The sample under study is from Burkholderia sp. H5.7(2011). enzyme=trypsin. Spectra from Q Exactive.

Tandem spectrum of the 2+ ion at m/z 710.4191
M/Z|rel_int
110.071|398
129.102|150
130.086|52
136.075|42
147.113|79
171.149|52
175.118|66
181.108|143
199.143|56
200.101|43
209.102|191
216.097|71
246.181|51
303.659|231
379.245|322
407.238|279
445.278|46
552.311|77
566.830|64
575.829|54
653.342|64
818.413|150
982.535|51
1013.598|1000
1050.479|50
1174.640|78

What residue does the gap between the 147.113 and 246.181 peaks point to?
The match is valine (V): gap 99.068, residue mass 99.068.

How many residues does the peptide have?
Residues: 15.

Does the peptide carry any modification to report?
No, none.

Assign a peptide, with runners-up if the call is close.
VVAHPSLSLAAGAVK
Probability: 0.99

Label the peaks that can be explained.
110.07 [immonium H], 129.10 [y1-H2O], 130.09 [y1-NH3], 147.11 [y1], 171.15 [a2], 181.11 [int. AH-CO], 199.14 [b2], 200.10 [int. AAG], 209.10 [int. AH], 246.18 [y2], 379.25 [a4], 407.24 [b4], 445.28 [y5], 552.31 [b12²⁺], 566.83 [y12-H2O²⁺], 575.83 [y12²⁺], 1013.60 [y11], 1174.64 [b13]

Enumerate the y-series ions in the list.
y1, y2, y5, y11 and y12.

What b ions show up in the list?
b2, b4, b12 and b13.

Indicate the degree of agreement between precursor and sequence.
Expected m/z 710.4196; deviation -0.6 ppm.

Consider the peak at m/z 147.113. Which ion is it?
m/z 147.113 corresponds to y1, i.e. the last residue (K), charge 1+.